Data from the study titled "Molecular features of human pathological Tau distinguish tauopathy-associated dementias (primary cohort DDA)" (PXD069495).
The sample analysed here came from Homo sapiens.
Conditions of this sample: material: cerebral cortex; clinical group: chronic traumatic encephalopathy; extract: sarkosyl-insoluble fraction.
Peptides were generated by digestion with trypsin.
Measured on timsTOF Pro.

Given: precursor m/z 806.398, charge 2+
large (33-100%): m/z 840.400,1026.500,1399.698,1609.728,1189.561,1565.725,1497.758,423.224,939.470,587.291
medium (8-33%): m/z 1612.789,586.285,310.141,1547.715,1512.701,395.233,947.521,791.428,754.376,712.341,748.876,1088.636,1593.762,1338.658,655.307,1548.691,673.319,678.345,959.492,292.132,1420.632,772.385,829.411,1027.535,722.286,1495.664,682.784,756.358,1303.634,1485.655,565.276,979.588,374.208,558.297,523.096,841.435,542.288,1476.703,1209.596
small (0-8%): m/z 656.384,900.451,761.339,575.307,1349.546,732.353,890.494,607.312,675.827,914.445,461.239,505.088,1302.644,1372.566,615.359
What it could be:
#1 DPPIYSVGAFENFR: confident
Bond coverage: 10 of 13 | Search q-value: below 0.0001 | Protein's organism: Homo sapiens | Observed mass: 1610.781 Da
Interpreted peaks:
b3-H2O+: 292.132
b3+: 310.141
internal PIY: 374.208
b4+: 423.224
y8-H2O++: 461.239
y4+: 565.276
b5+: 586.285
b6-H2O+: 655.307
b6+: 673.319
y5+: 712.341
y13++: 748.876
b7-H2O+: 754.376
b7+: 772.385
b8+: 829.411
y7+: 840.400
b9+: 900.451
y8+: 939.470
y9+: 1026.500
y10+: 1189.561
y11+: 1302.644
y12+: 1399.698
b13-NH3+: 1420.632